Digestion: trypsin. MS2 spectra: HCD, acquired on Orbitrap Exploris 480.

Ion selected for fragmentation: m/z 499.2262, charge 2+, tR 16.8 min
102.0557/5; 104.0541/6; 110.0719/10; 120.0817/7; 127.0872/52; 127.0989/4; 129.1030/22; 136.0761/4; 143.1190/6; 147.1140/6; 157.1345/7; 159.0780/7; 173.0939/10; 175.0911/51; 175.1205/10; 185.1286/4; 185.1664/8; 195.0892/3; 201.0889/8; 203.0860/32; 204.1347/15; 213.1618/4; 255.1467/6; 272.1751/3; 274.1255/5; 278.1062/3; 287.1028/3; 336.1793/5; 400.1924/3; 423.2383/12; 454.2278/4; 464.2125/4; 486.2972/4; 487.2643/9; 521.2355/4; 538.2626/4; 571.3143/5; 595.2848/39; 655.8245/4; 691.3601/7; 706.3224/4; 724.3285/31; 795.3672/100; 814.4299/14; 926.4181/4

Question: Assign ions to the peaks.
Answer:
y1 +R 175.1205
y3 +FT 423.2383
y4 +D 538.2626
y5 +G 595.2848
y6 +E 724.3285
y7 +A 795.3672
y8 +M 926.4181
b2 +AM 203.0860
b3 +A 274.1255
y4-NH3 521.2355
y6-H2O 706.3224
a2 175.0911
int AE-CO 173.0939
int AE 201.0889
Imm-E 102.0557
Imm-M 104.0541
Imm-F 120.0817

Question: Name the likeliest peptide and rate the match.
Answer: AMAEGDFTR
Certainty: secure, 99%

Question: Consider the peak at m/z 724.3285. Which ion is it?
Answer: m/z 724.3285: y6, the last 6 residues (EGDFTR), charge 1+.

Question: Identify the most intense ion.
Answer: The signal at m/z 795.3672 is annotated y7: the last 7 residues (AEGDFTR), charge 1+.